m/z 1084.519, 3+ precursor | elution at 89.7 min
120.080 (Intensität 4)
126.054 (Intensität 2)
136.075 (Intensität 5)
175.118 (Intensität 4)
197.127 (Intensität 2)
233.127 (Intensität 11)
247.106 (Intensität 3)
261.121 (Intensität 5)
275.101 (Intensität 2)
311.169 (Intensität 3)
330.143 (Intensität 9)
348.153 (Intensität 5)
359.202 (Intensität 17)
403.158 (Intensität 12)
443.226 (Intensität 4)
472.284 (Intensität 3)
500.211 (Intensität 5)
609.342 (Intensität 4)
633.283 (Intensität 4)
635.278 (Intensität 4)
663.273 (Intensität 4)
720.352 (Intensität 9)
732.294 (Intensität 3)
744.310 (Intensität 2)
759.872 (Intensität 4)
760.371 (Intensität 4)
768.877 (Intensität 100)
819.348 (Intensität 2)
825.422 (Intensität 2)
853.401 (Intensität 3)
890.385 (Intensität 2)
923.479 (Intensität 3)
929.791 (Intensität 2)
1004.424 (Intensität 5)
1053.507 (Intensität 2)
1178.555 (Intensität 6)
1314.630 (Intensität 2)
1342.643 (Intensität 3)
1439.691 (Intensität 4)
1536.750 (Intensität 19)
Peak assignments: 175.118 (y1); 359.202 (y3); 472.284 (y4); 609.342 (y5); 1342.643 (y12); 1439.691 (y13); 720.352 (y13^2+); 1536.750 (y14); 768.877 (y14^2+); 825.422 (y15^2+); 923.479 (y17^2+); 275.101 (b2); 403.158 (b3); 500.211 (b4); 663.273 (b5); 759.872 (y14-H2O^2+); 760.371 (y14-NH3^2+); 732.294 (b6-H2O); 247.106 (a2); 635.278 (a5); 197.127 (int(PV)); 233.127 (int(PY-CO)); 261.121 (int(PY)); 311.169 (int(NPV)); 330.143 (int(PYS-H2O)); 348.153 (int(PYS)); 633.283 (int(PYSLGD)); 136.075 (imm(Y))
Peptide: (-17.03)-QYQPYSLGDADANPVIPPSASSTNWHIPSR
Conf.: strong, 90%
Modified residues: cyclisation to pyroglutamate on the N-terminus
Calculated monoisotopic mass: 3250.5320 Da
Bond coverage: 13 of 29
Protein's organism: Saccharomyces cerevisiae

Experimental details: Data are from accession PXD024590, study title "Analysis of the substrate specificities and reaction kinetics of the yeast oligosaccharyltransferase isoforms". The sample derives from Saccharomyces cerevisiae. Conditions of this sample: strain: BY4742 derivative; material: purified oligosaccharyltransferase complex; genotype: OST3 complex only (ost6 deletion, OST3 overexpression, OST4-1D4 tag); extract: tryptic peptides, EndoH deglycosylated. Protease: trypsin. Acquisition details: instrument Q Exactive, fragmentation HCD.